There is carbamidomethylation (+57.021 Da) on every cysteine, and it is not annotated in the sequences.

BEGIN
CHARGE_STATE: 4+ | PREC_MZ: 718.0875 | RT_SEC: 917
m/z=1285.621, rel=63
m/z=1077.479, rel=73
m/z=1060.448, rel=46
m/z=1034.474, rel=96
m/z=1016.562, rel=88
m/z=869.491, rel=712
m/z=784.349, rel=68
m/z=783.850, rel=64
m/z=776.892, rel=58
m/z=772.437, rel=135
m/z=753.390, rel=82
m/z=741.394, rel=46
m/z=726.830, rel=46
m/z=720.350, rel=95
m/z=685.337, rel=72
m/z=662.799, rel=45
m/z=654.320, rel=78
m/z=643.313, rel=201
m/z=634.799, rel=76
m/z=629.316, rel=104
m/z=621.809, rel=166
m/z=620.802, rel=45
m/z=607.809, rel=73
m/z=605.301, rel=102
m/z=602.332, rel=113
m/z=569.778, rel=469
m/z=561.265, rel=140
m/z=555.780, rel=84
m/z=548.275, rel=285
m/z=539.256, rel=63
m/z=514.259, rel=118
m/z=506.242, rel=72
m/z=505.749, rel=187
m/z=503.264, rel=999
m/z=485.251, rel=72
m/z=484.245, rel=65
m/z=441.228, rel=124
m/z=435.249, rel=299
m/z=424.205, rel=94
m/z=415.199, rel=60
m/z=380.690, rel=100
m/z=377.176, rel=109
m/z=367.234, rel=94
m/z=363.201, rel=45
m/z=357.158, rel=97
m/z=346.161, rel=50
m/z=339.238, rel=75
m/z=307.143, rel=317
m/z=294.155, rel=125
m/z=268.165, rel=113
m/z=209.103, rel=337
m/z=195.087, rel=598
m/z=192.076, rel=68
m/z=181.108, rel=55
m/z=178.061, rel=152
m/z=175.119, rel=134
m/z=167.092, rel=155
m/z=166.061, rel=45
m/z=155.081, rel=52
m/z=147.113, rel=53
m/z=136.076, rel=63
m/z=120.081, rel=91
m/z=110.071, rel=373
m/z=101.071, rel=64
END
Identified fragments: 175.12 = y1 +R, 377.18 = y3 +SD, 548.28 = y4 +K[Carbamyl], 685.34 = y5 +H, 1077.48 = y8 +DNY, 195.09 = b2 +GH, 294.16 = b3 +V, 380.69 = b7++, 424.21 = b8++ +S, 662.80 = b12++, 726.83 = b13++ +Q, 783.85 = b14++ +N, 1060.45 = y8-NH3, 1285.62 = y10-H2O, 643.31 = y10-H2O++, 605.30 = b6-H2O, 415.20 = b8-H2O++, 539.26 = b10-H2O++, 167.09 = a2, 101.07 = imm Q, 110.07 = imm H, 120.08 = imm F, 136.08 = imm Y, 784.35 = b14++ M+1
Top hit: GHVETVHSFTNDQNLLDNYHK[Carbamyl]SDR
ID confidence: 90%
Calculated mass: 2868.3175 Da
Precursor error: +1.2 ppm
Share of listed intensity explained: 33%
Bond coverage: 12 of 23
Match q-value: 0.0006
Source protein: Glyceraldehyde-3-phosphate dehydrogenase (gap2, Q9FC43)
Taxon: Streptomyces coelicolor
Order not shown by the fragments: G1-H2, E4-H7, F9-D12, D17-Y19, S22-D23

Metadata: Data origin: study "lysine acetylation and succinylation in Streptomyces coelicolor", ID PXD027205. Organism: Streptomyces coelicolor. Proteolysis: trypsin. MS2 spectra: HCD, acquired on Q Exactive HF-X.